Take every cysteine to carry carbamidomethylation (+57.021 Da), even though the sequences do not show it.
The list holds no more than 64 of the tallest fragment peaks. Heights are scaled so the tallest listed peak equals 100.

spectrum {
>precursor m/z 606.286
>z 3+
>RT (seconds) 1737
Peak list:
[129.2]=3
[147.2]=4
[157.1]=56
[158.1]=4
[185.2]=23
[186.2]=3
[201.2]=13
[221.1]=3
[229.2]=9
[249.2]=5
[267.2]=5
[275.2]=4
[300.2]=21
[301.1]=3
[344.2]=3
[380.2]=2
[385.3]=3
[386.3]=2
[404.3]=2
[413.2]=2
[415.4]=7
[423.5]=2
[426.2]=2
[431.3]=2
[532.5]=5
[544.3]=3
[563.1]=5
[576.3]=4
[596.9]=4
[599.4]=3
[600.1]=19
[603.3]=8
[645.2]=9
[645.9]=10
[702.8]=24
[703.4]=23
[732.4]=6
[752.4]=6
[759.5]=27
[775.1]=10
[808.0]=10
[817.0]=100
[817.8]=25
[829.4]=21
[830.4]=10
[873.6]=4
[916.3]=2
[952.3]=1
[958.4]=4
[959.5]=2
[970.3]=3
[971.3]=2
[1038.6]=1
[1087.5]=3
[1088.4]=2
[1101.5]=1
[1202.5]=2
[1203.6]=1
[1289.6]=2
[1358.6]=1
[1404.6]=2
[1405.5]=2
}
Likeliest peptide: ALDIDSDEEPEAKEQK [confident]
Modified residues: none
Cleavages seen: 14 of 15
Organism: Mus musculus
Precursor neutral mass: 1815.836 Da
Peaks accounted for: 817.0 (y_14++), 157.1 (a_2), 759.5 (y_13++), 702.8 (y_12++), 185.2 (b_2), 300.2 (b_3), 829.4 (y_7), 808.0 (y_14-H2O++), 830.4 (y_7 iso1), 645.2 (y_11++), 603.3 (y_5), 415.4 (y_7++), 732.4 (y_6), 147.2 (y_1), 958.4 (y_8), 873.6 (y_15++), 275.2 (y_2), 385.3 (a_4), 544.3 (y_9++), 1087.5 (y_9), 970.3 (b_9-H2O), 959.5 (y_8 iso1), 404.3 (y_3), 1404.6 (y_12), 1202.5 (y_10), 413.2 (b_4), 1289.6 (y_11), 1088.4 (y_9 iso1), 1405.5 (y_12 iso1), 1203.6 (y_10 iso1)

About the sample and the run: Material from Mus musculus was analysed. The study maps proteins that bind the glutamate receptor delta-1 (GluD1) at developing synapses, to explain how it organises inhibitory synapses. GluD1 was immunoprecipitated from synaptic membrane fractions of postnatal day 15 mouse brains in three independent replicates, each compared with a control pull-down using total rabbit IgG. Sample details: strain: Swiss; material: brain synaptic membrane fraction; time: postnatal day 15; extract: immunoprecipitation, on-bead tryptic digest. Cleavage enzyme: trypsin. Instrument and fragmentation method: Orbitrap Fusion Lumos, HCD. Fragment m/z values are accurate only to about 0.5.